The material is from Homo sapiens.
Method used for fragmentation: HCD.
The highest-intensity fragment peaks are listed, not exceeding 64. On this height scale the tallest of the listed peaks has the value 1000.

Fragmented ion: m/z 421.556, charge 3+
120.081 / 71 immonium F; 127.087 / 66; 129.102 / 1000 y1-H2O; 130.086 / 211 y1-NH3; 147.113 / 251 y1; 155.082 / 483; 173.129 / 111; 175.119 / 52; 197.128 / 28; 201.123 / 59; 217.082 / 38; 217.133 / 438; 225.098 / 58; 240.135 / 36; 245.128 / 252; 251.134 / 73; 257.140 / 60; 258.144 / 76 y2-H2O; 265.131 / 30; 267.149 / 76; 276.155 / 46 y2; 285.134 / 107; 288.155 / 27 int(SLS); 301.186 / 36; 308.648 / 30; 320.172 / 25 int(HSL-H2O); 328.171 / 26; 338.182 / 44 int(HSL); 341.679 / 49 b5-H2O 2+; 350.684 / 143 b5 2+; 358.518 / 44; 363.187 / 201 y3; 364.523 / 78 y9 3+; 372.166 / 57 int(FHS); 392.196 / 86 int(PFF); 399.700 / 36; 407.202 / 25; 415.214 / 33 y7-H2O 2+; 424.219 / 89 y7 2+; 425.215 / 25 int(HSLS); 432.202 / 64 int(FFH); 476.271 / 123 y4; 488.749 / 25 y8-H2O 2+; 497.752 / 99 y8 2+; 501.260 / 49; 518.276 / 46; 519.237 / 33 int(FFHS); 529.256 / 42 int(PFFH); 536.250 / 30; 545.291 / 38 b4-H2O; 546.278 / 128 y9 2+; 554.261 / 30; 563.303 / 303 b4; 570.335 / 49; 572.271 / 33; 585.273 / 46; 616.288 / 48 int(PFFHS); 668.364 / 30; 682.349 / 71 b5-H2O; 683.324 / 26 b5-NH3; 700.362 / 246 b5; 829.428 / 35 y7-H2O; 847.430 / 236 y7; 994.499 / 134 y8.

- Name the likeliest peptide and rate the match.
  [Carbamyl]-KPFFHSLSEK
Chance of being right: 99%